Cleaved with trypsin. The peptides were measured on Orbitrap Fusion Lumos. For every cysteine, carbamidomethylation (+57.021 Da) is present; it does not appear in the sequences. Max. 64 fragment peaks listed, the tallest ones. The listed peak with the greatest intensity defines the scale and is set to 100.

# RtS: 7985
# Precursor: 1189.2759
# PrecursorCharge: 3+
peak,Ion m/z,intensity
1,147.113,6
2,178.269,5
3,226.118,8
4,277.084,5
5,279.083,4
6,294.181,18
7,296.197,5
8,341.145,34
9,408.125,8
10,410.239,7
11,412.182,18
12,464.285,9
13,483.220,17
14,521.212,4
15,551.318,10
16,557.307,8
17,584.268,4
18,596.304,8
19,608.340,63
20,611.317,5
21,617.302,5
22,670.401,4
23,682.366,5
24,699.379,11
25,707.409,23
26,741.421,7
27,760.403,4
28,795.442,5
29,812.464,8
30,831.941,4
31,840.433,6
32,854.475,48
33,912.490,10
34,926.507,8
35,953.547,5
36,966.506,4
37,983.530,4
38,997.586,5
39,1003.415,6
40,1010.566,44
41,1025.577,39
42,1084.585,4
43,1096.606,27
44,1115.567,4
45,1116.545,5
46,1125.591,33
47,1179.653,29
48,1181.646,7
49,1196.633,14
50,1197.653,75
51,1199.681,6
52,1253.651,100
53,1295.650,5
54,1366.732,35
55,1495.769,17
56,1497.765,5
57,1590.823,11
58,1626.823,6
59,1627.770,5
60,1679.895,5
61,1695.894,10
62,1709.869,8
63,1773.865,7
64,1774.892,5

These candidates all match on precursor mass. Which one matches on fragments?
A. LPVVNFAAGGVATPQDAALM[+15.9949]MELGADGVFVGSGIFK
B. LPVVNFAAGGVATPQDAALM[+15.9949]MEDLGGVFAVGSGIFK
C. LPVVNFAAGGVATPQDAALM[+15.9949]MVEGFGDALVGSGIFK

Choose A, LPVVNFAAGGVATPQDAALM[+15.9949]MELGADGVFVGSGIFK.

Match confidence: 85%
Competing matches: LPVVNFAAGGVATPQDAALMM[+15.9949]ELGADGVFVGSGIFK, probability 10%
Peak annotations under the best match: y1 at 147.11, PQ internal at 226.12, M[+15.9949]M internal at 279.08, y2 at 294.18, PVV internal at 296.20, PQD internal at 341.15, M[+15.9949]ME internal at 408.13, PVVN internal at 410.24, PQDA internal at 412.18, y4 at 464.29, PQDAA internal at 483.22, LM[+15.9949]ME internal at 521.21, y5 at 551.32, PVVNF internal at 557.31, PQDAAL internal at 596.30, y6 at 608.34, b6 at 670.40, y7 at 707.41, b7 at 741.42, b8-NH3 at 795.44, b8 at 812.46, y8 at 854.48, b10 at 926.51, y9 at 953.55, a11 at 997.59, y10 at 1010.57, b11 at 1025.58, b12 at 1096.61, y11 at 1125.59, b13-H2O at 1179.65, y12 at 1196.63, b13 at 1197.65, y13 at 1253.65, y14 at 1366.73, y15 at 1495.77, b17-H2O at 1590.82, y16 at 1626.82, b18 at 1679.90, y17 at 1773.87